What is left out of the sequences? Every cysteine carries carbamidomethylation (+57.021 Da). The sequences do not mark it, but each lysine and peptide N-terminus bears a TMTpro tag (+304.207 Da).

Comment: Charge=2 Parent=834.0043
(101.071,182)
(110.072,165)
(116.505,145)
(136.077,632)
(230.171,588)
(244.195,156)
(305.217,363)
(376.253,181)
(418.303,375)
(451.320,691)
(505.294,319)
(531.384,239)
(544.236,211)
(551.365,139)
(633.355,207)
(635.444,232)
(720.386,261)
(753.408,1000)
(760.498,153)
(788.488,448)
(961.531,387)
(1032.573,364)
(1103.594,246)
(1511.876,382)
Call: AEQSLQAAIK (almost certain, 99%)
Calculated mass: 1665.9911 Da; Precursor mass error: +1.8 ppm; Intensity explained: 43%; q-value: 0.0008; Protein: Signal peptide, CUB and EGF-like domain-containing protein 1 (Scube1, Q6NZL8); Organism: Mus musculus; Neutral mass: 1665.994 Da; Order taken from the database: L5-Q6
What each peak is: 451.320 = y1, 961.531 = b6, 1032.573 = b7, 305.217 = intact tag, 505.294 = b2, 720.386 = b4, 1103.594 = b8, 635.444 = y3, 633.355 = b3, 101.071 = imm(Q), 376.253 = b1

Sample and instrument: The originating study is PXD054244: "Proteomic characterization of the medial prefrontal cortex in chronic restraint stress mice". The specimen is from Mus musculus. Sample details: material: medial prefrontal cortex. enzyme=trypsin. Which instrument? Orbitrap Fusion Lumos.